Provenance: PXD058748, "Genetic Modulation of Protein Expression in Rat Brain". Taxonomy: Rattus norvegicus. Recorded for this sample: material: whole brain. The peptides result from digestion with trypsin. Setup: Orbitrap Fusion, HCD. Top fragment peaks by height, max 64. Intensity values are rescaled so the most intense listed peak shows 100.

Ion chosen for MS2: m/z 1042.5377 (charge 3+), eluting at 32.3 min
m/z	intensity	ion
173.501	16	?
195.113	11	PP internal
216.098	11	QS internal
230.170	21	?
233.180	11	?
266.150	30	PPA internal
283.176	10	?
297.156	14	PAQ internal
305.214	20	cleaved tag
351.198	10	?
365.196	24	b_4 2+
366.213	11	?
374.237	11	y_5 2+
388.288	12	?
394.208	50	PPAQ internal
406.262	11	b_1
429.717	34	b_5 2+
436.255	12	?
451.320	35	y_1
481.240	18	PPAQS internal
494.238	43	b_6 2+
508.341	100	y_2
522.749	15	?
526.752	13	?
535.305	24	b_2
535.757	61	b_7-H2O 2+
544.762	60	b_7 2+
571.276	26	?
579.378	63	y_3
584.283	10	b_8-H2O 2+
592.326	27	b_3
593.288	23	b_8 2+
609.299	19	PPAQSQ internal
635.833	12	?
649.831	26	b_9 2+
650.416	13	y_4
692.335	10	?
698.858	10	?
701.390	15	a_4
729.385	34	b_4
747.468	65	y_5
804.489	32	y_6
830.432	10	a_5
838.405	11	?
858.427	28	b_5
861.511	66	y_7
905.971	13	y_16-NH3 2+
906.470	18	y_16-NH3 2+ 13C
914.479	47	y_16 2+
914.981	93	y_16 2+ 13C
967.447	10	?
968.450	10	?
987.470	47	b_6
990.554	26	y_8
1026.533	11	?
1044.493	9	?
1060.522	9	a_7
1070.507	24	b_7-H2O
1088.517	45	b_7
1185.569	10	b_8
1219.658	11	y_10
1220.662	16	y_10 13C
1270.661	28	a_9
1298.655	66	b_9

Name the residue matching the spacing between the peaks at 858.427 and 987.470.
The residue matching the gap of 129.043 is glutamate (E), residue mass 129.043.

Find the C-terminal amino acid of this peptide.
Lysine, i.e. K.

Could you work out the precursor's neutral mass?
3124.591 Da, where the mass equals 3 times (m/z − 1.00728).

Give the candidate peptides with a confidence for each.
(+304.21)-TEGHEETPLPPAQSQTQEGGPAAGK(+304.21) (99%)

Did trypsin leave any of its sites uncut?
There are none.